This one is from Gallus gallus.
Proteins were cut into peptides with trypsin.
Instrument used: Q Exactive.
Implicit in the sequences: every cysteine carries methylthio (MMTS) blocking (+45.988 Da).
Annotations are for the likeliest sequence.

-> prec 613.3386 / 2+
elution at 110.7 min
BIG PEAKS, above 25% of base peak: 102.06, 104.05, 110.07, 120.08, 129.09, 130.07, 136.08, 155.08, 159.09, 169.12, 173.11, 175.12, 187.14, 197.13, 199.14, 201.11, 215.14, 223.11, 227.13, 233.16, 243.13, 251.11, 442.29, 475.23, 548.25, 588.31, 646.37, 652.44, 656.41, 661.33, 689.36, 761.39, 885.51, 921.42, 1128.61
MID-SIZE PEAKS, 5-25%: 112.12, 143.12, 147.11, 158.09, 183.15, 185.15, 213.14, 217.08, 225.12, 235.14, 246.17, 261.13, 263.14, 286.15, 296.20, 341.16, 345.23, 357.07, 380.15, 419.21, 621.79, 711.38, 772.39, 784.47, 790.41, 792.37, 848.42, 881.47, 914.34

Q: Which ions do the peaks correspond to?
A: y6 656.41; immonium W 159.09; y1 175.12; y8 885.51; b2 155.08; y10 1128.61; y7 784.47; b8 881.47; y1-NH3 158.09; b3 341.16; y3 345.23

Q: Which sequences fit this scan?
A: PGWTQPITIGR (prob. 99%)